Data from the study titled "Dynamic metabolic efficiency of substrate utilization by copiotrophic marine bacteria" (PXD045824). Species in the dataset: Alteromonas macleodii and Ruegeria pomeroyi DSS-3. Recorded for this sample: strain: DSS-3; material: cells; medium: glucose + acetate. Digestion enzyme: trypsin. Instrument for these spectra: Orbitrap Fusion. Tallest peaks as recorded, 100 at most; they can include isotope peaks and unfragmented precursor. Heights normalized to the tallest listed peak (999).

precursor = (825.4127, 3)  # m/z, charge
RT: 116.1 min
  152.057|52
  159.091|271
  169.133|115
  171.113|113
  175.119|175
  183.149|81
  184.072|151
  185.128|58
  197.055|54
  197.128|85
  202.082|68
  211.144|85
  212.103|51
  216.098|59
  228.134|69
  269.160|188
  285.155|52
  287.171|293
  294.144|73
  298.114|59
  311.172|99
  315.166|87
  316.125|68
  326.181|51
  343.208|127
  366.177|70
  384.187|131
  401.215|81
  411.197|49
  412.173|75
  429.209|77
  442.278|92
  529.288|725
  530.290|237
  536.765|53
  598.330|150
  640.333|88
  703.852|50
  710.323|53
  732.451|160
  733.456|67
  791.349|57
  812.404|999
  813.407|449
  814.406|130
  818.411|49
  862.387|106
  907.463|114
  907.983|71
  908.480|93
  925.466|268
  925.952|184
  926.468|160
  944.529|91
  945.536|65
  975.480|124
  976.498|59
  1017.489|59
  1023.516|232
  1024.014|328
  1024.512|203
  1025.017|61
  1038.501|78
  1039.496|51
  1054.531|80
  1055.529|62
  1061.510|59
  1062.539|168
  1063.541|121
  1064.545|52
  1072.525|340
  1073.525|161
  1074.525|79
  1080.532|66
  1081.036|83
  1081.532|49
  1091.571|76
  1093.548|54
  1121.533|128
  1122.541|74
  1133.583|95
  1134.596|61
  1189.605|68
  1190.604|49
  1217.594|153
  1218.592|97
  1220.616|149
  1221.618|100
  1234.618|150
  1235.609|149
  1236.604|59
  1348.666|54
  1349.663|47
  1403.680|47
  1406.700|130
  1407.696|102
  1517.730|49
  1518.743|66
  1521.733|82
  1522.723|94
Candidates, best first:
1. GSGINPVSQLDWSAHIPADWPAR, probability 0.99
Formula: C111H164N32O33 | Calculated monoisotopic mass: 2473.2139 Da | Precursor error: +1.0 ppm | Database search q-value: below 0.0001 | Source protein: 20-beta-hydroxysteroid dehydrogenase, putative (SPO3440, Q5LMX2) | Location: 196-218 | Protein's organism: Ruegeria pomeroyi | Neutral mass: 2473.216 Da | Order not shown by the fragments: G1-G3, P6-V7, S8-L10, H15-I16, P17-D19, P21-A22
Ion assignments: y1 = 175.12, y3 = 343.21, y4 = 529.29, y7 = 812.40, y9 = 1062.54, y10 = 1133.58, y11 = 1220.62, y12 = 1406.70, y12++ = 703.85, y13 = 1521.73, y16++ = 925.47, y18++ = 1023.52, y19++ = 1080.53, b3 = 202.08, b4 = 315.17, b5 = 429.21, y3-NH3 = 326.18, y8-H2O = 907.46, b3-H2O = 184.07, b5-H2O = 411.20, a4 = 287.17, a5 = 401.22, internal-PV-CO = 169.13, internal-GI = 171.11, internal-IP-CO = 183.15, internal-PV = 197.13, internal-IP = 211.14, internal-NP = 212.10, internal-SQ = 216.10, internal-IN = 228.13, internal-GIN = 285.16, internal-NPV = 311.17, internal-PVSQLD = 640.33, W immonium = 159.09, y4 M+1 = 530.29, y7 M+1 = 813.41, y7 M+2 = 814.41, y18++ M+1 = 1024.01, y18++ M+2 = 1024.51, y18++ M+3 = 1025.02, y9 M+1 = 1063.54, y9 M+2 = 1064.55, y19++ M+1 = 1081.04, y19++ M+2 = 1081.53, y10 M+1 = 1134.60, y11 M+1 = 1221.62, y12 M+1 = 1407.70